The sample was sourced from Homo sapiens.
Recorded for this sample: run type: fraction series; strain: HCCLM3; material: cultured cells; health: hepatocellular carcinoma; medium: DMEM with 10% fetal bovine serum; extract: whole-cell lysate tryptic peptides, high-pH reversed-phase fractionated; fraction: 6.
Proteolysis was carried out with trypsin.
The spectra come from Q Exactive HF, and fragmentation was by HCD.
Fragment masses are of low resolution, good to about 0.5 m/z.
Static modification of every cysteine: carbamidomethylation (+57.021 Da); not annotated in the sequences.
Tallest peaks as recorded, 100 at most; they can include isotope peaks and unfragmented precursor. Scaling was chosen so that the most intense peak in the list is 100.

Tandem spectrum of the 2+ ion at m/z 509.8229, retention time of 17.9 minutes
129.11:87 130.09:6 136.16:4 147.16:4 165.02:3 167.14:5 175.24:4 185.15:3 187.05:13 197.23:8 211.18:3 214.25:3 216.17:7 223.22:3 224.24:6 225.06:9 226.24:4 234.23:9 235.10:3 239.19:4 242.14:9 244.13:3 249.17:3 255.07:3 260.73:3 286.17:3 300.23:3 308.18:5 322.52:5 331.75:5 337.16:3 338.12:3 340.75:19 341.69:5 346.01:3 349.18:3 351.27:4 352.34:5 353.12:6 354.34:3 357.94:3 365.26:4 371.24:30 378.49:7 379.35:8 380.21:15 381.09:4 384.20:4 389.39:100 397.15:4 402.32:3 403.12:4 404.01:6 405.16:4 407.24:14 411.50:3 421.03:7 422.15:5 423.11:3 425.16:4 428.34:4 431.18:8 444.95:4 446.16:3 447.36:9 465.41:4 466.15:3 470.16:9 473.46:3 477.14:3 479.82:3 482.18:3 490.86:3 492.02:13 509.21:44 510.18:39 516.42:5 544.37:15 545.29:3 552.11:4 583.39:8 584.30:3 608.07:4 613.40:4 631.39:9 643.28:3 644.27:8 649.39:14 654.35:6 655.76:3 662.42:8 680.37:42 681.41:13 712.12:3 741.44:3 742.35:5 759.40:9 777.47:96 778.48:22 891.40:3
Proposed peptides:
1. KIPPLVHSK [99%]
Formula: C48H83N13O11 | Precursor error: -2.2 ppm | Order not fixed by the main ion series: K1-I2
Marked peaks: y1-H2O 129.11, y1 147.16, a2 214.25, y2-H2O 216.17, b2-H2O 224.24, b2-NH3 225.06, y2 234.23, b2 242.14, y6++ 340.75, y3 371.24, y7-H2O++ 380.21, y7++ 389.39, y4 470.16, y5 583.39, y5 M+1 584.30, b6-NH3 631.39, y6-H2O 662.42, y6 680.37, y6 M+1 681.41, y7-H2O 759.40, y7 777.47, y7 M+1 778.48